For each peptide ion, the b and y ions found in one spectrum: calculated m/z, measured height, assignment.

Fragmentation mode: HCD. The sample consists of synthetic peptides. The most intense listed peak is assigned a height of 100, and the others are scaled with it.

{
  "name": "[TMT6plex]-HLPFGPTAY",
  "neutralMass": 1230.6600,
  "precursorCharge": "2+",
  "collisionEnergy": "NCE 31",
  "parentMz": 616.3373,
  "data": [
  {"moz": 182.081, "int": 12, "ion": "y1+"},
  {"moz": 253.118, "int": 9, "ion": "y2+"},
  {"moz": 354.166, "int": 2, "ion": "y3+"},
  {"moz": 362.721, "int": 7, "ion": "b4++"},
  {"moz": 367.229, "int": 30, "ion": "b1+"},
  {"moz": 391.232, "int": 35, "ion": "b5++"},
  {"moz": 439.758, "int": 8, "ion": "b6++"},
  {"moz": 451.219, "int": 11, "ion": "y4+"},
  {"moz": 480.313, "int": 100, "ion": "b2+"},
  {"moz": 490.282, "int": 16, "ion": "b7++"},
  {"moz": 508.240, "int": 5, "ion": "y5+"},
  {"moz": 525.800, "int": 8, "ion": "b8++"},
  {"moz": 577.366, "int": 5, "ion": "b3+"},
  {"moz": 655.309, "int": 2, "ion": "y6+"},
  {"moz": 724.434, "int": 57, "ion": "b4+"},
  {"moz": 752.361, "int": 10, "ion": "y7+"},
  {"moz": 781.456, "int": 86, "ion": "b5+"},
  {"moz": 979.556, "int": 4, "ion": "b7+"},
  {"moz": 1050.593, "int": 2, "ion": "b8+"}
]
}

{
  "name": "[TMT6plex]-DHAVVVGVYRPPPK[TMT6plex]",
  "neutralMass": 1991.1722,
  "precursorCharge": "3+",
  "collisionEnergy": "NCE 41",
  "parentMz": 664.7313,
  "data": [
  {"moz": 237.168, "int": 9, "ion": "y2++"},
  {"moz": 241.632, "int": 6, "ion": "b2++"},
  {"moz": 277.150, "int": 33, "ion": "b3++"},
  {"moz": 285.694, "int": 22, "ion": "y3++"},
  {"moz": 326.684, "int": 42, "ion": "b4++"},
  {"moz": 334.221, "int": 12, "ion": "y4++"},
  {"moz": 345.197, "int": 95, "ion": "b1+"},
  {"moz": 376.219, "int": 20, "ion": "b5++"},
  {"moz": 376.276, "int": 98, "ion": "y1+"},
  {"moz": 425.753, "int": 5, "ion": "b6++"},
  {"moz": 454.264, "int": 40, "ion": "b7++"},
  {"moz": 473.328, "int": 100, "ion": "y2+"},
  {"moz": 482.256, "int": 53, "ion": "b2+"},
  {"moz": 553.293, "int": 76, "ion": "b3+"},
  {"moz": 570.381, "int": 77, "ion": "y3+"},
  {"moz": 621.382, "int": 14, "ion": "y9++"},
  {"moz": 652.362, "int": 76, "ion": "b4+"},
  {"moz": 663.380, "int": 18, "ion": "b10++"},
  {"moz": 667.434, "int": 100, "ion": "y4+"},
  {"moz": 720.450, "int": 11, "ion": "y11++"},
  {"moz": 751.430, "int": 43, "ion": "b5+"},
  {"moz": 755.969, "int": 16, "ion": "y12++"},
  {"moz": 824.498, "int": 12, "ion": "y13++"},
  {"moz": 850.498, "int": 21, "ion": "b6+"},
  {"moz": 907.520, "int": 21, "ion": "b7+"},
  {"moz": 1006.588, "int": 8, "ion": "b8+"},
  {"moz": 1142.688, "int": 18, "ion": "y8+"},
  {"moz": 1169.652, "int": 8, "ion": "b9+"},
  {"moz": 1241.757, "int": 20, "ion": "y9+"},
  {"moz": 1340.825, "int": 20, "ion": "y10+"},
  {"moz": 1439.894, "int": 14, "ion": "y11+"}
]
}

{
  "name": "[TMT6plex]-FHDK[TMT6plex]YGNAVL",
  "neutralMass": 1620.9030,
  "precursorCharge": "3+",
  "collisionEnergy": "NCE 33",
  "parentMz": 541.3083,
  "data": [
  {"moz": 132.102, "int": 10, "ion": "y1+"},
  {"moz": 231.170, "int": 10, "ion": "y2+"},
  {"moz": 257.652, "int": 4, "ion": "b2++"},
  {"moz": 315.166, "int": 6, "ion": "b3++"},
  {"moz": 377.239, "int": 2, "ion": "b1+"},
  {"moz": 493.795, "int": 17, "ion": "b4++"},
  {"moz": 514.298, "int": 2, "ion": "b2+"},
  {"moz": 575.326, "int": 6, "ion": "b5++"},
  {"moz": 603.837, "int": 10, "ion": "b6++"},
  {"moz": 629.324, "int": 6, "ion": "b3+"},
  {"moz": 660.859, "int": 65, "ion": "b7++"},
  {"moz": 696.377, "int": 100, "ion": "b8++"},
  {"moz": 745.911, "int": 13, "ion": "b9++"}
]
}

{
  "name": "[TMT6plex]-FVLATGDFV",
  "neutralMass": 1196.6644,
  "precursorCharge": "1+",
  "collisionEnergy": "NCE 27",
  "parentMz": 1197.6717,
  "data": [
  {"moz": 377.239, "int": 29, "ion": "b1+"},
  {"moz": 476.307, "int": 63, "ion": "b2+"},
  {"moz": 538.251, "int": 3, "ion": "y5+"},
  {"moz": 589.391, "int": 80, "ion": "b3+"},
  {"moz": 609.288, "int": 2, "ion": "y6+"},
  {"moz": 660.428, "int": 85, "ion": "b4+"},
  {"moz": 722.372, "int": 3, "ion": "y7+"},
  {"moz": 761.476, "int": 57, "ion": "b5+"},
  {"moz": 818.497, "int": 16, "ion": "b6+"},
  {"moz": 821.440, "int": 2, "ion": "y8+"},
  {"moz": 933.524, "int": 100, "ion": "b7+"},
  {"moz": 1080.593, "int": 43, "ion": "b8+"}
]
}

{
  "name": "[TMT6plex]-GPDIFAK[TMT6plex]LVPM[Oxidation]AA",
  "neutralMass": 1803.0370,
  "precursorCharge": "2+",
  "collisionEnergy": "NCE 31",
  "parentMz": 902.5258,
  "data": [
  {"moz": 287.192, "int": 3, "ion": "b1+"},
  {"moz": 308.127, "int": 1, "ion": "y3+"},
  {"moz": 405.180, "int": 24, "ion": "y4+"},
  {"moz": 499.271, "int": 14, "ion": "b3+"},
  {"moz": 504.249, "int": 1, "ion": "y5+"},
  {"moz": 594.363, "int": 6, "ion": "b7++"},
  {"moz": 612.355, "int": 3, "ion": "b4+"},
  {"moz": 650.905, "int": 26, "ion": "b8++"},
  {"moz": 700.439, "int": 100, "ion": "b9++"},
  {"moz": 748.966, "int": 2, "ion": "b10++"},
  {"moz": 759.424, "int": 2, "ion": "b5+"},
  {"moz": 822.483, "int": 5, "ion": "b11++"},
  {"moz": 830.461, "int": 2, "ion": "b6+"},
  {"moz": 858.002, "int": 5, "ion": "b12++"},
  {"moz": 1045.628, "int": 1, "ion": "y8+"},
  {"moz": 1187.719, "int": 2, "ion": "b7+"},
  {"moz": 1300.803, "int": 4, "ion": "b8+"},
  {"moz": 1305.780, "int": 2, "ion": "y10+"},
  {"moz": 1399.871, "int": 10, "ion": "b9+"}
]
}

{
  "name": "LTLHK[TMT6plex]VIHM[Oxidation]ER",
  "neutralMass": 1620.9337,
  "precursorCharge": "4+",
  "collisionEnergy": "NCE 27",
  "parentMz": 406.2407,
  "data": [
  {"moz": 175.119, "int": 16, "ion": "y1+"},
  {"moz": 215.139, "int": 19, "ion": "b2+"},
  {"moz": 294.632, "int": 5, "ion": "y4++"},
  {"moz": 304.162, "int": 5, "ion": "y2+"},
  {"moz": 351.174, "int": 3, "ion": "y5++"},
  {"moz": 386.560, "int": 16, "ion": "y7+++"},
  {"moz": 400.708, "int": 6, "ion": "y6++"},
  {"moz": 411.774, "int": 7, "ion": "b5++"},
  {"moz": 432.247, "int": 100, "ion": "y8+++"},
  {"moz": 451.197, "int": 13, "ion": "y3+"},
  {"moz": 461.308, "int": 22, "ion": "b6++"},
  {"moz": 469.941, "int": 90, "ion": "y9+++"},
  {"moz": 503.624, "int": 73, "ion": "y10+++"},
  {"moz": 517.850, "int": 7, "ion": "b7++"},
  {"moz": 579.337, "int": 23, "ion": "y7++"},
  {"moz": 588.256, "int": 27, "ion": "y4+"},
  {"moz": 647.866, "int": 8, "ion": "y8++"},
  {"moz": 701.340, "int": 11, "ion": "y5+"},
  {"moz": 800.408, "int": 6, "ion": "y6+"}
]
}

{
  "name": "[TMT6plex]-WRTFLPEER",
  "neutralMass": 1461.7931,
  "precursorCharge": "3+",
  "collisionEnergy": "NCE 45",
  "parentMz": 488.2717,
  "data": [
  {"moz": 175.119, "int": 100, "ion": "y1+"},
  {"moz": 265.632, "int": 6, "ion": "y4++"},
  {"moz": 286.679, "int": 14, "ion": "b2++"},
  {"moz": 304.162, "int": 66, "ion": "y2+"},
  {"moz": 337.203, "int": 11, "ion": "b3++"},
  {"moz": 410.737, "int": 19, "ion": "b4++"},
  {"moz": 416.250, "int": 17, "ion": "b1+"},
  {"moz": 433.204, "int": 12, "ion": "y3+"},
  {"moz": 467.279, "int": 13, "ion": "b5++"},
  {"moz": 515.805, "int": 5, "ion": "b6++"},
  {"moz": 530.257, "int": 52, "ion": "y4+"},
  {"moz": 572.351, "int": 2, "ion": "b2+"},
  {"moz": 580.327, "int": 2, "ion": "b7++"},
  {"moz": 643.341, "int": 11, "ion": "y5+"},
  {"moz": 790.409, "int": 10, "ion": "y6+"},
  {"moz": 820.467, "int": 6, "ion": "b4+"},
  {"moz": 891.457, "int": 11, "ion": "y7+"},
  {"moz": 933.551, "int": 3, "ion": "b5+"}
]
}

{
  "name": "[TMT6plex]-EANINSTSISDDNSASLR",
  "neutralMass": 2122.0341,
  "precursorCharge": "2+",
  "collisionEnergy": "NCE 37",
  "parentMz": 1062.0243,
  "data": [
  {"moz": 175.119, "int": 35, "ion": "y1+"},
  {"moz": 288.203, "int": 5, "ion": "y2+"},
  {"moz": 359.213, "int": 67, "ion": "b1+"},
  {"moz": 375.235, "int": 7, "ion": "y3+"},
  {"moz": 430.250, "int": 34, "ion": "b2+"},
  {"moz": 446.272, "int": 9, "ion": "y4+"},
  {"moz": 533.304, "int": 9, "ion": "y5+"},
  {"moz": 544.293, "int": 84, "ion": "b3+"},
  {"moz": 647.347, "int": 100, "ion": "y6+"},
  {"moz": 657.377, "int": 33, "ion": "b4+"},
  {"moz": 762.374, "int": 58, "ion": "y7+"},
  {"moz": 771.420, "int": 27, "ion": "b5+"},
  {"moz": 858.452, "int": 15, "ion": "b6+"},
  {"moz": 877.401, "int": 6, "ion": "y8+"},
  {"moz": 959.500, "int": 11, "ion": "b7+"},
  {"moz": 964.433, "int": 16, "ion": "y9+"},
  {"moz": 1046.532, "int": 13, "ion": "b8+"},
  {"moz": 1077.517, "int": 6, "ion": "y10+"},
  {"moz": 1159.616, "int": 6, "ion": "b9+"},
  {"moz": 1164.549, "int": 12, "ion": "y11+"},
  {"moz": 1246.648, "int": 2, "ion": "b10+"},
  {"moz": 1265.597, "int": 6, "ion": "y12+"},
  {"moz": 1352.629, "int": 9, "ion": "y13+"},
  {"moz": 1361.675, "int": 6, "ion": "b11+"},
  {"moz": 1466.672, "int": 12, "ion": "y14+"},
  {"moz": 1476.702, "int": 4, "ion": "b12+"},
  {"moz": 1579.756, "int": 3, "ion": "y15+"},
  {"moz": 1693.799, "int": 2, "ion": "y16+"},
  {"moz": 1764.836, "int": 3, "ion": "y17+"}
]
}

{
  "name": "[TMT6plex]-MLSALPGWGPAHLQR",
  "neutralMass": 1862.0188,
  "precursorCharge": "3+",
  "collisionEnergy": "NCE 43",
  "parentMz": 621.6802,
  "data": [
  {"moz": 175.119, "int": 51, "ion": "y1+"},
  {"moz": 277.164, "int": 13, "ion": "y4++"},
  {"moz": 303.178, "int": 12, "ion": "y2+"},
  {"moz": 312.682, "int": 4, "ion": "y5++"},
  {"moz": 361.211, "int": 49, "ion": "b1+"},
  {"moz": 389.720, "int": 10, "ion": "y7++"},
  {"moz": 416.262, "int": 21, "ion": "y3+"},
  {"moz": 474.295, "int": 33, "ion": "b2+"},
  {"moz": 511.270, "int": 2, "ion": "y9++"},
  {"moz": 553.320, "int": 22, "ion": "y4+"},
  {"moz": 561.327, "int": 90, "ion": "b3+"},
  {"moz": 624.358, "int": 13, "ion": "y5+"},
  {"moz": 632.364, "int": 100, "ion": "b4+"},
  {"moz": 721.410, "int": 24, "ion": "y6+"},
  {"moz": 745.448, "int": 39, "ion": "b5+"},
  {"moz": 778.432, "int": 39, "ion": "y7+"},
  {"moz": 899.522, "int": 7, "ion": "b7+"},
  {"moz": 964.511, "int": 7, "ion": "y8+"},
  {"moz": 1021.533, "int": 16, "ion": "y9+"},
  {"moz": 1118.585, "int": 12, "ion": "y10+"}
]
}

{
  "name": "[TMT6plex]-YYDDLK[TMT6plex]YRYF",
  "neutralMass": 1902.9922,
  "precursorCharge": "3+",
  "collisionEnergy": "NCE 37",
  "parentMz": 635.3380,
  "data": [
  {"moz": 166.086, "int": 8, "ion": "y1+"},
  {"moz": 329.150, "int": 11, "ion": "y2+"},
  {"moz": 393.234, "int": 22, "ion": "b1+"},
  {"moz": 485.251, "int": 4, "ion": "y3+"},
  {"moz": 556.297, "int": 13, "ion": "b2+"},
  {"moz": 559.832, "int": 78, "ion": "y6++"},
  {"moz": 617.345, "int": 45, "ion": "y7++"},
  {"moz": 628.850, "int": 50, "ion": "b6++"},
  {"moz": 648.314, "int": 10, "ion": "y4+"},
  {"moz": 671.324, "int": 51, "ion": "b3+"},
  {"moz": 674.859, "int": 8, "ion": "y8++"},
  {"moz": 710.382, "int": 20, "ion": "b7++"},
  {"moz": 756.390, "int": 16, "ion": "y9++"},
  {"moz": 786.351, "int": 100, "ion": "b4+"},
  {"moz": 899.435, "int": 9, "ion": "b5+"},
  {"moz": 1005.572, "int": 4, "ion": "y5+"},
  {"moz": 1348.710, "int": 4, "ion": "y8+"},
  {"moz": 1511.773, "int": 4, "ion": "y9+"}
]
}

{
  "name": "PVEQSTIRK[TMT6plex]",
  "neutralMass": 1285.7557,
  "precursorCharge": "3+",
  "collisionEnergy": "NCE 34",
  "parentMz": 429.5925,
  "data": [
  {"moz": 197.128, "int": 8, "ion": "b2+"},
  {"moz": 326.171, "int": 2, "ion": "b3+"},
  {"moz": 373.758, "int": 1, "ion": "y4++"},
  {"moz": 376.276, "int": 5, "ion": "y1+"},
  {"moz": 417.274, "int": 4, "ion": "y5++"},
  {"moz": 481.303, "int": 20, "ion": "y6++"},
  {"moz": 545.825, "int": 100, "ion": "y7++"},
  {"moz": 595.359, "int": 77, "ion": "y8++"}
]
}

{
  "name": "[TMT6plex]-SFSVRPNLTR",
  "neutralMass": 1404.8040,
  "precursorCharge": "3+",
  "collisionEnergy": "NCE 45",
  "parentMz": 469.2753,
  "data": [
  {"moz": 175.119, "int": 100, "ion": "y1+"},
  {"moz": 276.167, "int": 14, "ion": "y2+"},
  {"moz": 300.677, "int": 4, "ion": "y5++"},
  {"moz": 317.202, "int": 51, "ion": "b1+"},
  {"moz": 389.251, "int": 14, "ion": "y3+"},
  {"moz": 403.740, "int": 12, "ion": "b5++"},
  {"moz": 428.262, "int": 3, "ion": "y7++"},
  {"moz": 464.271, "int": 60, "ion": "b2+"},
  {"moz": 471.778, "int": 4, "ion": "y8++"},
  {"moz": 503.294, "int": 23, "ion": "y4+"},
  {"moz": 509.288, "int": 22, "ion": "b7++"},
  {"moz": 545.312, "int": 5, "ion": "y9++"},
  {"moz": 551.303, "int": 85, "ion": "b3+"},
  {"moz": 600.346, "int": 80, "ion": "y5+"},
  {"moz": 616.353, "int": 3, "ion": "b9++"},
  {"moz": 650.371, "int": 15, "ion": "b4+"}
]
}